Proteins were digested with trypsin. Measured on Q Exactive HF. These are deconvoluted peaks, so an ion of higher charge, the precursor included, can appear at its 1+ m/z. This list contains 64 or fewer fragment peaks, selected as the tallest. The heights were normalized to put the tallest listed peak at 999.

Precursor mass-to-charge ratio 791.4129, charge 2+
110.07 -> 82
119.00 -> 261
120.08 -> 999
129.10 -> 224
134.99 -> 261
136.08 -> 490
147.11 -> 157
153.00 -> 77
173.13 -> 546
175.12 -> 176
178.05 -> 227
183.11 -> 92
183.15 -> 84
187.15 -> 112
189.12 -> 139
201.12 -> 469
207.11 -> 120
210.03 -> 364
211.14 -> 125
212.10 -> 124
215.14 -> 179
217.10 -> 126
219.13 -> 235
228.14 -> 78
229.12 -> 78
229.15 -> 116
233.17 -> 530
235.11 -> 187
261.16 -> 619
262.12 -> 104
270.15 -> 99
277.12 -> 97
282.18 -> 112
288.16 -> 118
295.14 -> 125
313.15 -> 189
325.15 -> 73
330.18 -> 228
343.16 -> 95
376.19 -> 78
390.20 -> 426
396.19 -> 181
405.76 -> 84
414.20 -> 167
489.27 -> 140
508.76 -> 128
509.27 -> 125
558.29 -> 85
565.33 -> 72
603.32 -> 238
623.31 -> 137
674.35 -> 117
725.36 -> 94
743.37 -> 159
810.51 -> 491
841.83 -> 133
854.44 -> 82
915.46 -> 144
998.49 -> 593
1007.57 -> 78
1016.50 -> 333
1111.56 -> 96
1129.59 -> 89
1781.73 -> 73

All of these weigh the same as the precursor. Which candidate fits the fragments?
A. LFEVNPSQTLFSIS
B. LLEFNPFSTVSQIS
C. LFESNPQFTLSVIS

A; LFEVNPSQTLFSIS. Matching b and y ions: 8 for A, 1 for B and 3 for C.

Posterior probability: 99%
Ion assignments: 219.13 y2 | 261.16 b2 | 390.20 b3 | 489.27 b4 | 603.32 b5 | 915.46 b8 | 1016.50 b9 | 1129.59 b10 | 201.12 y2-H2O | 288.16 y3-H2O | 998.49 b9-H2O | 1111.56 b10-H2O | 233.17 a2 | 295.14 PSQ-H2O internal | 313.15 PSQ internal | 325.15 EVN-H2O internal | 343.16 EVN internal | 376.19 FEV internal | 414.20 PSQT internal | 674.35 PSQTLF internal | 120.08 Imm-F